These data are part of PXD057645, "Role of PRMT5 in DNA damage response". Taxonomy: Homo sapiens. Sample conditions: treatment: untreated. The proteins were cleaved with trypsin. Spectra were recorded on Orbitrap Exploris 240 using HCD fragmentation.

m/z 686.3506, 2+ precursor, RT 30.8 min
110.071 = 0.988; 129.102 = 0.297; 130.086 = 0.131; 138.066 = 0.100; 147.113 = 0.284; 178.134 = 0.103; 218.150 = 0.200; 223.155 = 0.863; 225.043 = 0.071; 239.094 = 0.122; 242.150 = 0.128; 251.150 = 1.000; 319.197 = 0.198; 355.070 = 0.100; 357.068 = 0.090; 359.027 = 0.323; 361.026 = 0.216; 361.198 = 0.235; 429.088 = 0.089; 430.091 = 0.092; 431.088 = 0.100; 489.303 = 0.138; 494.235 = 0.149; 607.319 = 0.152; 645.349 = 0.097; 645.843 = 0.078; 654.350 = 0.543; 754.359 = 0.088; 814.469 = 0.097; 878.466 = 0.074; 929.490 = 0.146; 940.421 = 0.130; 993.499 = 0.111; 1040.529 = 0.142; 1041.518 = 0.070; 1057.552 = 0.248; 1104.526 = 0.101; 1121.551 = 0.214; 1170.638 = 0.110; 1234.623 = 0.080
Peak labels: y1 +K (147.113), y2 +A (218.150), y3 +T (319.197), y5 +GL (489.303), y8 +LM(ox)E (878.466), y9 +D (993.499), y10 +Q (1121.551), y11 +L (1234.623), b2 +HL (251.150), b4 +QD (494.235), b5 +L (607.319), b6 +M(ox) (754.359), b8 +EG (940.421), y1-H2O (129.102), y1-NH3 (130.086), y8-CH4SO (814.469), y9-CH4SO (929.490), y10-CH4SO (1057.552), y10-NH3 (1104.526), y11-CH4SO (1170.638), b3-H2O (361.198), a2 (223.155), p-CH4SO^2+ (654.350), int(LQ) (242.150), Imm-H (110.071)
Candidates:
1) HLQDLM(ox)EGLTAK [firm]
Modifications: oxidation on M6 | Mass error: +0.2 ppm | Cleavages seen: 11 of 11 | From protein: DNA topoisomerase 1 (TOP1, P11387) | Protein positions: 576-587 | Species: Homo sapiens | Order not fixed by the main ion series: none